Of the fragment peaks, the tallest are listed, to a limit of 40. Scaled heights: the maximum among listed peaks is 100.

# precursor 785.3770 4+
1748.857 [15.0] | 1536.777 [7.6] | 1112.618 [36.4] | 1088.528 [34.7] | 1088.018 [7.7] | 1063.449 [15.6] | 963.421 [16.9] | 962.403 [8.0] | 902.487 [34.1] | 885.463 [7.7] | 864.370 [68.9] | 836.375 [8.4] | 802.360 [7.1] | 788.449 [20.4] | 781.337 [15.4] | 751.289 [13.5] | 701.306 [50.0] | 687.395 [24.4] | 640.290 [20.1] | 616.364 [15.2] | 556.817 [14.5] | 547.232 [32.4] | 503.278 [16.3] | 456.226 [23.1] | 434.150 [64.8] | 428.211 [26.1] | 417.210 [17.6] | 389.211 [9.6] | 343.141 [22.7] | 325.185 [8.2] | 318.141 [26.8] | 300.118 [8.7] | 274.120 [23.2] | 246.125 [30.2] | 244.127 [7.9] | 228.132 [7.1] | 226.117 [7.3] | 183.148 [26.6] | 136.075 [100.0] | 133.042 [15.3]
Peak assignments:
  503.278 y(4)
  616.364 y(5)
  687.395 y(6)
  788.449 y(7)
  902.487 y(8)
  1112.618 y(10)
  556.817 y(10) 2+
  1536.777 y(13)
  1748.857 y(15)
  1088.528 y(19) 2+
  274.120 b(2)
  434.150 b(3)
  547.232 b(4)
  701.306 b(6)
  864.370 b(7)
  963.421 b(16) 2+
  885.463 y(8)-NH3
  133.042 a(1)
  246.125 a(2)
  836.375 a(7)
  228.132 int LN
  244.127 int DK
  300.118 int PSD
  318.141 int PGY
  325.185 int PLN
  417.210 int PGYV
  428.211 int PSDK
  640.290 int PSDKPN[Deamidated]
  136.075 immonium Y
Best candidate: C[Carbamidomethyl]LC[Carbamidomethyl]LPGYVPSDKPN[Deamidated]YC[Carbamidomethyl]TPLNTALNLEK
Confidence in the match: 75%
Alternatives: C[Carbamidomethyl]LC[Carbamidomethyl]LPGYVPSDKPNYC[Carbamidomethyl]TPLNTALNLEK picked at isotope +1 (15%)
The extra dalton could be deamidation or an isotope peak.
Source protein: Latent-transforming growth factor beta-binding protein 1 (LTBP1, Q14766)
Observed mass: 3137.479 Da

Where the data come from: The sample was sourced from Homo sapiens. The study maps O-glucosylation of EGF repeats on fibrillin-1, fibrillin-2 and LTBP1 by the O-glucosyltransferases POGLUT2 and POGLUT3. Endogenous FBN1 immunoprecipitated from primary dermal fibroblast medium and recombinant protein fragments expressed in wild-type or POGLUT2/3 double-knockout HEK293T cells were digested and analysed by LC-MS/MS to find and quantify modified peptides. Experimental condition: strain: HEK293T; material: recombinant protein purified from conditioned medium; genotype: wild type; protein: LTBP1. Protein cleavage by trypsin. Run on Q Exactive, fragmented with HCD.